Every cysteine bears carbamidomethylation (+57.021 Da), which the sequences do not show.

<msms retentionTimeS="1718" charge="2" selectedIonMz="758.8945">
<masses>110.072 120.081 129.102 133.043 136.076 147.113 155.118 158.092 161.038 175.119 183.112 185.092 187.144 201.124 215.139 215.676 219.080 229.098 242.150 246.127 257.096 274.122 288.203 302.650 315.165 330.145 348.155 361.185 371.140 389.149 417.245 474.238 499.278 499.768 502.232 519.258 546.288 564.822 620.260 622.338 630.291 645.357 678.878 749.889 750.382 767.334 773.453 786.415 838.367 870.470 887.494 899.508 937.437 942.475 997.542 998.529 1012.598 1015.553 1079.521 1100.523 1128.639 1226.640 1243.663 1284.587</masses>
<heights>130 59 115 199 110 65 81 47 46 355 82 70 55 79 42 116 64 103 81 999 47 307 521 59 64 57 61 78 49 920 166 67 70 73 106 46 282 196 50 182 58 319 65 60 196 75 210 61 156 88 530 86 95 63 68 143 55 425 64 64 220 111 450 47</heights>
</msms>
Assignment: CLDLQNKVEELR
Est. probability: 0.99
Other possibilities: none in contention
Modified residues: only the fixed ones | Monoisotopic mass: 1515.7715 Da | Precursor mass error: +1.9 ppm | Cleavages seen: 11 of 11 | Species: Echinococcus multilocularis | Residues whose order the peaks leave open: none
Interpreted peaks:
- 133.043: a1
- 158.092: y1-NH3
- 175.119: y1
- 242.150: internal LQ
- 246.127: a2
- 274.122: b2
- 288.203: y2
- 371.140: b3-H2O
- 389.149: b3
- 417.245: y3
- 474.238: a4
- 499.278: y8-H2O++
- 499.768: y8-NH3++
- 502.232: b4
- 546.288: y4
- 564.822: y9++
- 622.338: y10++
- 630.291: b5
- 645.357: y5
- 678.878: y11++
- 749.889: prec-H2O++
- 750.382: prec-NH3++
- 773.453: y6
- 870.470: y7-NH3
- 887.494: y7
- 997.542: y8-H2O
- 998.529: y8-NH3
- 1015.553: y8
- 1128.639: y9
- 1226.640: y10-NH3
- 1243.663: y10

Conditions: The biological source of the sample is Echinococcus multilocularis. Conditions of this sample: material: metacestode vesicle tissue; method: nanoLC C18, Q Exactive, data-dependent label-free. Proteins were subjected to digestion with trypsin. Note that fragmentation was by HCD.